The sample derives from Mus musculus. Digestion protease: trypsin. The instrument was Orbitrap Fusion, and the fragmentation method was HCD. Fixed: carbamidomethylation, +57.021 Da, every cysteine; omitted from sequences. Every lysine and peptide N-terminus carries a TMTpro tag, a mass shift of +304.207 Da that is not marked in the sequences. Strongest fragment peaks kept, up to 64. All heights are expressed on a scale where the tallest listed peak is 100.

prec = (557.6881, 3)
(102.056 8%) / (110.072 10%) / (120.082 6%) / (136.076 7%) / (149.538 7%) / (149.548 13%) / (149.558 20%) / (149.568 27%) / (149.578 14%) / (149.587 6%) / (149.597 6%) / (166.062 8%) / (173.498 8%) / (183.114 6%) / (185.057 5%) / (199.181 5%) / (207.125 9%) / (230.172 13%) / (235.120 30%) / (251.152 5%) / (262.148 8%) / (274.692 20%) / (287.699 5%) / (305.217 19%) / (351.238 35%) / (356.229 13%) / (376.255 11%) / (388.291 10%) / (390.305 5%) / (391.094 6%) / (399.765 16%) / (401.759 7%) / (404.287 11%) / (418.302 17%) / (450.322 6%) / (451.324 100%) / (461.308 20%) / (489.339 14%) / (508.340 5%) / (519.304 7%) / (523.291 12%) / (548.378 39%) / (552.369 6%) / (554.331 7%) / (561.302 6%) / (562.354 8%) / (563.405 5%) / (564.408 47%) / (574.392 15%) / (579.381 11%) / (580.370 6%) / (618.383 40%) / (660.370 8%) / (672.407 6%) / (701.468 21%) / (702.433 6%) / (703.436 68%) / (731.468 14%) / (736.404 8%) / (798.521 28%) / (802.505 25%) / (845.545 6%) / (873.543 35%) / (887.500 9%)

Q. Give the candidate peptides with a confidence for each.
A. {"VGIEVAPHLK": 0.99}

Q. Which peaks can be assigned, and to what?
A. y1 (451.324), y2 (564.408), y3 (701.468), y3²⁺ (351.238), y4 (798.521), y4²⁺ (399.765), b1 (404.287), b2 (461.308), b3 (574.392), b4 (703.436), b5 (802.505), b6 (873.543), b8²⁺ (554.331), a6 (845.545), PH-CO internal (207.125), PH internal (235.120), HL internal (251.152), immonium E (102.056), immonium H (110.072), whole tag (305.217)

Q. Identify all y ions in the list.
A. y1, y2, y3 and y4.